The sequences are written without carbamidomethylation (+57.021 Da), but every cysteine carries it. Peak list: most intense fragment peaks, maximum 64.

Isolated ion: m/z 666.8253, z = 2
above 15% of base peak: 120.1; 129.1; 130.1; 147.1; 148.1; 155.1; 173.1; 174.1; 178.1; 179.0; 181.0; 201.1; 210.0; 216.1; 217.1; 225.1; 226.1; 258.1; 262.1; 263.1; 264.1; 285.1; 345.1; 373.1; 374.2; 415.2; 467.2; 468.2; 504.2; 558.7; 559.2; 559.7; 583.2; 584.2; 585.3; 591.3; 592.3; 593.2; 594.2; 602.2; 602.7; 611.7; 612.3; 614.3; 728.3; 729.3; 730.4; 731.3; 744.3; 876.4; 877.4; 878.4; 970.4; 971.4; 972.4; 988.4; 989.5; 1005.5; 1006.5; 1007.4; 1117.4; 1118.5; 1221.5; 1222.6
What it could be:
#1 ESKTREYYEK - 0.85
#2 LSQEFHSLEDK - 0.05
Another sequence also explains some of the peaks.
Modifications: none; Elemental formula: C58H89N15O21; Precursor mass error: +0.2 ppm; Share of listed intensity explained: 15%; Cleavages seen: 3 of 9; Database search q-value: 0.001; Neutral mass: 1331.636 Da
Peak assignments, taking the likeliest candidate: y1 = 147.1, y7 = 988.4, y8 2+ = 559.2, b3 = 345.1, y1-H2O = 129.1, y2-H2O = 258.1, y7-H2O = 970.4, y7-NH3 = 971.4, b5-H2O or y4-H2O = 584.2, y4 or b5 = 602.2

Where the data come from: Digestion protease: trypsin. Dissociation method: HCD. The fragment scans are low resolution (about ±0.5 m/z).